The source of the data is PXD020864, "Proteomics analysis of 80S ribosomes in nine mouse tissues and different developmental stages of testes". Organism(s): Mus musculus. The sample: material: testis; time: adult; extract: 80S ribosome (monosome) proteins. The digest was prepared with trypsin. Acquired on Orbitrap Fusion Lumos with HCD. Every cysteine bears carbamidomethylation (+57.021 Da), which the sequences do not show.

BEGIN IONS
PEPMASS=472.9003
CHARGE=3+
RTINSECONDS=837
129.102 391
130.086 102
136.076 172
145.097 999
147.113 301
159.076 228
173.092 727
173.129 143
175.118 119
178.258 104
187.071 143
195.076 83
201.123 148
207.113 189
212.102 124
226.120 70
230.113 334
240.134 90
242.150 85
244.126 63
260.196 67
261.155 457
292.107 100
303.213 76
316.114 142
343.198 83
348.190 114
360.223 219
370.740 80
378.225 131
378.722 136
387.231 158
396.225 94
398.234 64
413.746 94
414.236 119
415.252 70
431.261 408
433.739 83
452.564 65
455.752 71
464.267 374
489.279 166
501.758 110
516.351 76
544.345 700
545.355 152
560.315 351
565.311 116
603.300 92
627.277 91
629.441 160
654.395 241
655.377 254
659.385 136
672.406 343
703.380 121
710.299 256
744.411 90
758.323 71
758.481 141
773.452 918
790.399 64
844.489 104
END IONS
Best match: EK[+43.0058]NPDMVAGEKR
Reliability: 30%
Close rivals: anything else (confidence 70%)
Peak annotations: 175.12 (y1) | 303.21 (y2) | 489.28 (y4) | 560.32 (y5) | 659.39 (y6) | 501.76 (y9^2) | 627.28 (b5) | 758.32 (b6)